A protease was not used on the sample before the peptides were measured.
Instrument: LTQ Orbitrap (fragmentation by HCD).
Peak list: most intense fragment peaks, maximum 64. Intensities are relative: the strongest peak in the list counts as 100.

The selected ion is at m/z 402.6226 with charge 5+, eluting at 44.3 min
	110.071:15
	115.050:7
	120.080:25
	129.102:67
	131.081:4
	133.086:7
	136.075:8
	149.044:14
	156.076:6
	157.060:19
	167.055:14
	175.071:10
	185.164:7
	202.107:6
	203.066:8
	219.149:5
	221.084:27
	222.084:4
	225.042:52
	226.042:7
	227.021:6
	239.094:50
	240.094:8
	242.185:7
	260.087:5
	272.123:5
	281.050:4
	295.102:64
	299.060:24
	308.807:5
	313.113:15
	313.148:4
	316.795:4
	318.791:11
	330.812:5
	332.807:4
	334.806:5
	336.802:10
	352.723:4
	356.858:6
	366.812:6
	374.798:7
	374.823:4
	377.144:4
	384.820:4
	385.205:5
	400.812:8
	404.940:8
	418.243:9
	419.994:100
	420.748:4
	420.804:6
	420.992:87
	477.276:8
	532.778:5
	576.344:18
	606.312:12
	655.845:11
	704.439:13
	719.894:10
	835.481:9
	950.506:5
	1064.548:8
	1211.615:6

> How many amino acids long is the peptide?
Its length is 18 residues.

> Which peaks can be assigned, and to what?
| m/z | ion |
|---|---|
| 120.08 | immonium F |
| 175.07 | y2-H2O+ |
| 352.72 | y6++ |
| 418.24 | y7++ |
| 477.28 | y4+ |
| 532.78 | y9++ |
| 576.34 | y5+ |
| 606.31 | y10++ |
| 655.85 | y11++ |
| 704.44 | y6+ |
| 719.89 | y12++ |
| 835.48 | y7+ |
| 950.51 | y8+ |
| 1064.55 | y9+ |
| 1211.62 | y10+ |

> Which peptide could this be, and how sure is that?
{"VSDGVIKVFNDMKVRKSS": "99%"}

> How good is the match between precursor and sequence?
That is an error of -0.5 ppm, since the calculated m/z is 402.6228.